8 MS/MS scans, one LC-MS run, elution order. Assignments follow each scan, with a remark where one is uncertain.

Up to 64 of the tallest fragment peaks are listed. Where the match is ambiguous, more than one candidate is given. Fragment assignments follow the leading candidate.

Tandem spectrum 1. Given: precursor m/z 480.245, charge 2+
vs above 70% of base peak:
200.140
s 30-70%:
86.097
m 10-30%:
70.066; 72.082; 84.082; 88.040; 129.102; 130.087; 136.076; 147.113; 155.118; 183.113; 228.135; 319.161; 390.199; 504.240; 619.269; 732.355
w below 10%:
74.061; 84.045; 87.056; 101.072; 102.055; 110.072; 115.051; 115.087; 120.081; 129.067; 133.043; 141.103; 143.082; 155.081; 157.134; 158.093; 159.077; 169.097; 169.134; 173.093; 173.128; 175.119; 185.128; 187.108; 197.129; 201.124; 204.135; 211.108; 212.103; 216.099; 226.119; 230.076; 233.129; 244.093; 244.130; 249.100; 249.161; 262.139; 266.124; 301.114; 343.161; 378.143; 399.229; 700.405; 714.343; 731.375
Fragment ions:
  84.082 imm(K-NH3)
  86.097 imm(L/I)
  87.056 a1
  88.040 imm(D)
  101.072 int. AG-CO
  129.067 int. AG
  129.102 y1-H2O
  130.087 y1-NH3
  147.113 y1
  200.140 a2
  211.108 b2-NH3
  228.135 b2
  230.076 int. N[Deamidated]N
  244.093 int. AGD
  244.130 y2-H2O
  262.139 y2
  301.114 int. N[Deamidated]NA
  319.161 y3
  343.161 int. LN[Deamidated]N
  390.199 y4
  504.240 y5
  619.269 y6
  714.343 y7-H2O
  732.355 y7
Proposed peptide: NILN[Deamidated]NAGDK (98%)

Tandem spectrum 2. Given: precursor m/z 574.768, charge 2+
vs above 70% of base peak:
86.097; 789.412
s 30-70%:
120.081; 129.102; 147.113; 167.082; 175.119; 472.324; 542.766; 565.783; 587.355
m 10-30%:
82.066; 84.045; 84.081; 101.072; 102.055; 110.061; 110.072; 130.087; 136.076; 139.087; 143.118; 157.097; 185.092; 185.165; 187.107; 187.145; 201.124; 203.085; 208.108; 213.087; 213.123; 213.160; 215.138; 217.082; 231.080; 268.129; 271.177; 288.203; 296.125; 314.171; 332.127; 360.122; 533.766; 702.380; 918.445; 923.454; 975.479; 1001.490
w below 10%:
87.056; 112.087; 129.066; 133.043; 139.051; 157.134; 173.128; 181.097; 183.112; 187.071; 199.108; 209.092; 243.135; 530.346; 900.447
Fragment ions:
  84.045 imm(E-H2O)
  86.097 imm(L/I)
  102.055 imm(E)
  112.087 imm(R-NH3)
  167.082 b2-CH4SO
  175.119 y1
  203.085 a2
  231.080 b2
  271.177 y2-NH3
  288.203 y2
  296.125 b3-CH4SO
  332.127 a3
  360.122 b3
  472.324 y4
  542.766 p-CH4SO^2+
  587.355 y5
  702.380 y6
  789.412 y7
  900.447 y8-H2O
  918.445 y8
  975.479 y9
Proposed peptide: [Delta:H(2)C(2)]-M[Oxidation]GESDDAILR (85%); something unlisted (15%)

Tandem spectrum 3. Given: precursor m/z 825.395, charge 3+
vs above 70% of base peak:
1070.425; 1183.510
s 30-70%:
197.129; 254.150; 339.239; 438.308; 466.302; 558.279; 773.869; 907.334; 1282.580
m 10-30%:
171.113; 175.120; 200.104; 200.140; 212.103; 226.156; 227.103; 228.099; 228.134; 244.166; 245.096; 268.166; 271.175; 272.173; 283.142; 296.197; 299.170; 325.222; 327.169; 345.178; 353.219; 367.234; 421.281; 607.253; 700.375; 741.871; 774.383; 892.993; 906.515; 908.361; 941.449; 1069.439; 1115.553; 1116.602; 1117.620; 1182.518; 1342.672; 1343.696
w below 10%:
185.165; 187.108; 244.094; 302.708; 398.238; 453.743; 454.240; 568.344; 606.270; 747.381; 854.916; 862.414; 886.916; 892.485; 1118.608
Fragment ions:
  175.120 y1
  228.099 b3-H2O
  327.169 b4-H2O
  345.178 b4
  741.871 y13-CH4SO^2+
  773.869 y13^2+
  854.916 y15-CH4SO^2+
  886.916 y15^2+
  941.449 y8
Proposed peptide: GSTVIQDPEPM[Oxidation]FTIDEHTGQVR selected as M+1 (55%); something unlisted (45%)

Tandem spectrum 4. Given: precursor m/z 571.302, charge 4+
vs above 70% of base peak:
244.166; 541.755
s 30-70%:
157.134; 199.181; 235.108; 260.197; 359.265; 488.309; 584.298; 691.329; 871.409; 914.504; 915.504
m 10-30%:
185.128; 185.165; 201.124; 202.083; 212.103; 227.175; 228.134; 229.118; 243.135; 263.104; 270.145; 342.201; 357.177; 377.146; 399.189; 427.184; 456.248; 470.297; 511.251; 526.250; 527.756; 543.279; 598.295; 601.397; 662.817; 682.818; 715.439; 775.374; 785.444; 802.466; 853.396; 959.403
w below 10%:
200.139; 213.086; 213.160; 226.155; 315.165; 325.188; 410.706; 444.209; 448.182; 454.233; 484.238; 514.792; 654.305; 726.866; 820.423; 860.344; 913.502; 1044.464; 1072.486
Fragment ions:
  185.165 int. VI-CO
  200.139 int. NI-CO
  201.124 int. EV-CO
  202.083 int. SN
  212.103 int. PN
  213.160 int. VI
  228.134 int. NI
  229.118 int. EV
  235.108 a2
  243.135 int. IE
  260.197 y2
  263.104 b2
  315.165 int. SNL
  325.188 int. PNI
  342.201 int. LEV
  357.177 int. NIE
  359.265 y3
  377.146 b3
  444.209 int. SNLE
  448.182 b4
  454.233 int. PNIE
  456.248 int. NLEV
  470.297 y4-H2O
  488.309 y4
  511.251 int. PNIEG
  541.755 b9^2+
  598.295 b10^2+
  601.397 y5
  654.305 b11-NH3^2+
  662.817 b11^2+
  682.818 b12-NH3^2+
  691.329 b12^2+
  715.439 y6
  775.374 b14-H2O^2+
  785.444 y7-NH3
  802.466 y7
  853.396 b7-H2O
  871.409 b7
Proposed peptide: DFNAK[Carbamidomethyl]THPNIEGVSNLEVIK (50%); DFNAKTH[Carbamidomethyl]PNIEGVSNLEVIK (20%); something unlisted (30%)

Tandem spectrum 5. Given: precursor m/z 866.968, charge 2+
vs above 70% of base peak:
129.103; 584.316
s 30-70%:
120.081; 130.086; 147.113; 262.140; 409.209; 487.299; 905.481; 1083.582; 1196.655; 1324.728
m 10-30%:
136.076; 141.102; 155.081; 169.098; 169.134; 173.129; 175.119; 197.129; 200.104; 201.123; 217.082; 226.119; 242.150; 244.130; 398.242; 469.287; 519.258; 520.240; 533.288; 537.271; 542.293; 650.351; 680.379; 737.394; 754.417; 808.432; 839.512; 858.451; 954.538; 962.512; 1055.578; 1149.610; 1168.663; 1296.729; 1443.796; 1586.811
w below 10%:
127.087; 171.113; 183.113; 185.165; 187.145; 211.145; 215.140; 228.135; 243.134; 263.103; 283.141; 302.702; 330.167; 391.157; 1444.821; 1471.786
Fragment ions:
  120.081 imm(F)
  129.103 y1-H2O
  130.086 y1-NH3
  147.113 y1
  171.113 int. GL
  173.129 int. IS-CO
  183.113 int. IS-H2O
  200.104 b2
  201.123 int. IS
  215.140 int. EL-CO
  217.082 int. SE
  242.150 int. QL
  243.134 int. EL
  244.130 y2-H2O
  262.140 y2
  263.103 int. FD
  330.167 int. ISE
  409.209 y3
  469.287 b4
  519.258 y4-H2O
  520.240 y4-NH3
  533.288 b10-H2O^2+
  537.271 y4
  542.293 b10^2+
  584.316 b5
  650.351 y5
  737.394 b7-NH3
  754.417 b7
  858.451 p-NH3^2+
  954.538 b9
  1083.582 b10
  1149.610 y10
  1168.663 a11
  1196.655 b11
  1296.729 a12
  1324.728 b12
  1443.796 a13
  1471.786 b13
  1586.811 b14
Proposed peptide: AQLRN[Deamidated]GLISELQFDK (99%)

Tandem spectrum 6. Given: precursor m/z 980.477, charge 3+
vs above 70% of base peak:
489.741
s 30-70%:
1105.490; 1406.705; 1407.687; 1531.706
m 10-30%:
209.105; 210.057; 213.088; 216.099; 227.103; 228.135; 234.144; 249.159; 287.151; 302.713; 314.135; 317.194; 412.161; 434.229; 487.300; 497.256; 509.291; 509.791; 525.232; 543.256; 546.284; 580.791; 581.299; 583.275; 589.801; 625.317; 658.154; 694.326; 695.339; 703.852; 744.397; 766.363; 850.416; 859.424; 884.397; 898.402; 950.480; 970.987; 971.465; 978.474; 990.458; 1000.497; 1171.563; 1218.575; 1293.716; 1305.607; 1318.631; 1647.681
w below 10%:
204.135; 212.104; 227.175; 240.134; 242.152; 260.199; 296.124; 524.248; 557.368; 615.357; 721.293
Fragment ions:
  209.105 b2
  213.088 int. DP
  227.103 int. PE
  228.135 int. VQ
  242.152 int. QI
  296.124 int. PES-H2O
  314.135 int. PES
  317.194 y3
  487.300 y5
  489.741 b9^2+
  546.284 b10^2+
  580.791 b11-H2O^2+
  589.801 b11^2+
  615.357 y6
  694.326 b6
  695.339 b13-NH3^2+
  703.852 b13^2+
  744.397 y7
  766.363 y14^2+
  850.416 b8
  859.424 y8
  950.480 a9
  971.465 y18-H2O^2+
  978.474 b9
  990.458 y9
  1105.490 y10
  1218.575 y11
  1305.607 y12
  1406.705 b13
  1531.706 y14
Proposed peptide: HAVRDDGVQISLDPESIDMDEQGLAAR selected as M+2 (99%)

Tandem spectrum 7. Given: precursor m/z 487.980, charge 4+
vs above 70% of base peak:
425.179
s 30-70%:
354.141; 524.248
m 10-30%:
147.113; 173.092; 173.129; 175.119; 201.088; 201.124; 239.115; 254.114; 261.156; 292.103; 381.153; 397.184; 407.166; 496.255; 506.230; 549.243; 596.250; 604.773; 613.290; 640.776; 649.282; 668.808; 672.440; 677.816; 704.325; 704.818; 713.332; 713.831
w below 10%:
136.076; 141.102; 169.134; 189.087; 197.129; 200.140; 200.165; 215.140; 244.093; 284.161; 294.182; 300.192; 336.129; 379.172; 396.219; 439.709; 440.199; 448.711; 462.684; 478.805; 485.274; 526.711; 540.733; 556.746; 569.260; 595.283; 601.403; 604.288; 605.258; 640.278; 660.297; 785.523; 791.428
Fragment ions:
  147.113 y1
  173.092 int. AE-CO
  197.129 int. LT-H2O
  201.088 int. AE
  215.140 int. LT
  239.115 b2
  244.093 int. DQ
  261.156 y2
  336.129 b3-H2O
  354.141 b3
  397.184 a4
  407.166 b4-H2O
  425.179 b4
  485.274 y4-NH3
  496.255 a5
  506.230 y8^2+
  524.248 b5
  556.746 y9^2+
  595.283 b6
  604.288 y10-H2O^2+
  604.773 y10-NH3^2+
  613.290 y10^2+
  668.808 y11-H2O^2+
  677.816 y11^2+
  704.325 y12-H2O^2+
  704.818 y12-NH3^2+
  713.332 y12^2+
  713.831 y12^2+ iso1
Proposed peptide: HTDAVAELTDQLDQLNK, carrying a calcium ion in place of two protons (+37.947 Da) at an undetermined site (90%)

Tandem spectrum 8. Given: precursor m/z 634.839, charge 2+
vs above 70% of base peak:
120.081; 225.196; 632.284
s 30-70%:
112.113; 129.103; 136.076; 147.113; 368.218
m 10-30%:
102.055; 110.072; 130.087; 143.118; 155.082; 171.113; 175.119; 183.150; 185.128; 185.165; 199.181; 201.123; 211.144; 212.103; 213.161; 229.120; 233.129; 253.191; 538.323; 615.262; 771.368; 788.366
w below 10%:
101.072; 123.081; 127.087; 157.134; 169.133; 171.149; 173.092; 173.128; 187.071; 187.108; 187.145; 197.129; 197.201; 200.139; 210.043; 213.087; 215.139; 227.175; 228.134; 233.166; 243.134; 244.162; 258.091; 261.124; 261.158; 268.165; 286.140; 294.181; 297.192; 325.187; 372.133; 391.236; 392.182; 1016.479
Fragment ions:
  112.113 a1
  129.103 y1-H2O
  130.087 y1-NH3
  147.113 y1
  225.196 a2
  253.191 b2
  261.158 y2
  286.140 int. DIG
  368.218 b3
  372.133 int. PC[Carbamidomethyl]N
  538.323 b5
  615.262 y5-NH3
  632.284 y5
  788.366 y7
  1016.479 y9
Proposed peptide: [Delta:H(2)C(2)]-LIDIGVPC[Carbamidomethyl]NNK (90%)

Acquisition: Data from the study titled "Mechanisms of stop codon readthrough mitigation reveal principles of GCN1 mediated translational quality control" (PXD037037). Species listed for the study: Caenorhabditis elegans and Homo sapiens. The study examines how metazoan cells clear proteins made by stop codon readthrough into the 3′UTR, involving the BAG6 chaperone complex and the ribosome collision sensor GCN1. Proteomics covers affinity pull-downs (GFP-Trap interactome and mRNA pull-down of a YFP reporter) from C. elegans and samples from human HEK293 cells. Protein digestion was performed with trypsin. Recorded with HCD fragmentation (instrument: Q Exactive HF).